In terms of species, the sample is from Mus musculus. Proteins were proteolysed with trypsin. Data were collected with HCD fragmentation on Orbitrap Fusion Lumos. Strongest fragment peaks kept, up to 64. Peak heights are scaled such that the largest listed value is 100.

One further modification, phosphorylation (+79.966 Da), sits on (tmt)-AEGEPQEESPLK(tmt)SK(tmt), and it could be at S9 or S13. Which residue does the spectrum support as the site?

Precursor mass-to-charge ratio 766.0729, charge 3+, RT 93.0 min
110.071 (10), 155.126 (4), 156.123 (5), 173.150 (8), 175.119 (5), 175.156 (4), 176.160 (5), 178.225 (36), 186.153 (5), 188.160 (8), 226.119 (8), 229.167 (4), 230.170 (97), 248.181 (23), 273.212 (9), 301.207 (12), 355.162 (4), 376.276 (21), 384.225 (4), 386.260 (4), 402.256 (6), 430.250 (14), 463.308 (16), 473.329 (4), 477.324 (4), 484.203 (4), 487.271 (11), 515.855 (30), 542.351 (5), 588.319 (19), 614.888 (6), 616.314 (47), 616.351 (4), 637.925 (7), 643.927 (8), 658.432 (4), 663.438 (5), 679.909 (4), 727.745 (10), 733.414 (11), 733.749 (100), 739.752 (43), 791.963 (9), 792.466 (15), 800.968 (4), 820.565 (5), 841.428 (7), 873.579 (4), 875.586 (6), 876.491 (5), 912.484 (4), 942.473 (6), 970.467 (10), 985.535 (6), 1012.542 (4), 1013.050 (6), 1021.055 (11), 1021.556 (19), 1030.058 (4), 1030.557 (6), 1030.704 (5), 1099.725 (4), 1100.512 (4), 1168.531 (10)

Site assignment: S9 ((tmt)-AEGEPQEES(ph)PLK(tmt)SK(tmt)). For y2 at 463.308, y5++ at 515.855 and y3 at 820.565, S9 gives a match and placement on S13 gives none.

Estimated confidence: high, 99%
Peaks accounted for: 230.17 intact tag, 616.31 b4, 515.86 y5++, 376.28 y1, 588.32 a4, 463.31 y2, 792.47 y10-H3PO4++ 13C, 430.25 b2, 301.21 b1, 733.41 parent-H3PO4+++, 487.27 b3, 1168.53 b9-H3PO4, 970.47 b7, 273.21 a1, 791.96 y10-H3PO4++, 841.43 b6, 402.26 a2, 614.89 y7-H3PO4++, 942.47 a7, 820.57 y3, 1030.70 y5, 355.16 int EPQ, 1099.73 y6-H3PO4, 484.20 int EPQE